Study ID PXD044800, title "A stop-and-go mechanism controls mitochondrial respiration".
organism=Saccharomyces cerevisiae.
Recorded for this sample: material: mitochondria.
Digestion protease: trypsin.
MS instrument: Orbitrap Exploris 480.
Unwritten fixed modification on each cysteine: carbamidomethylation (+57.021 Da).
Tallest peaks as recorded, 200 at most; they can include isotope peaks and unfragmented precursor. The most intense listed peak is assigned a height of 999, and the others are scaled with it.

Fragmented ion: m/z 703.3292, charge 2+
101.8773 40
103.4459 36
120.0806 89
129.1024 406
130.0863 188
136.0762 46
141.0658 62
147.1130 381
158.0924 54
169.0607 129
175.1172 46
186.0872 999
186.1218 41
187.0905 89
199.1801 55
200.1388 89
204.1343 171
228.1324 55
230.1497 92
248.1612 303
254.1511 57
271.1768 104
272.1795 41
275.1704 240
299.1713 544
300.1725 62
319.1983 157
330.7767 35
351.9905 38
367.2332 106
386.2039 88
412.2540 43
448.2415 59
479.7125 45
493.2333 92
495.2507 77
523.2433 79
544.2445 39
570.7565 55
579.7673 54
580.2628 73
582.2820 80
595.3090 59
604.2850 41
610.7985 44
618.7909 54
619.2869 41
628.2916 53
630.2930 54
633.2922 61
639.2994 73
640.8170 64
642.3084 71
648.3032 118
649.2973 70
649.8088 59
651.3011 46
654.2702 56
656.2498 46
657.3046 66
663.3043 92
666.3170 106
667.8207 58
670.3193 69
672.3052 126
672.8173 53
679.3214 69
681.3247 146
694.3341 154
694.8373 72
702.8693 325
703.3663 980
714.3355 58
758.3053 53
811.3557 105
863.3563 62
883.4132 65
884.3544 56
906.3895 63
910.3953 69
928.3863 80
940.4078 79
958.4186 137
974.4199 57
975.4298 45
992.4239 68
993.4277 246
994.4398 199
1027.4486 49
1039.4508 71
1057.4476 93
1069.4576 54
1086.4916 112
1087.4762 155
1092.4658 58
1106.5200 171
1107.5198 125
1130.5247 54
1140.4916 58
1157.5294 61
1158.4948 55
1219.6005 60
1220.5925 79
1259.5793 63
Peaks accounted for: -
Possible peptides: none found
Measured neutral mass: 1404.644 Da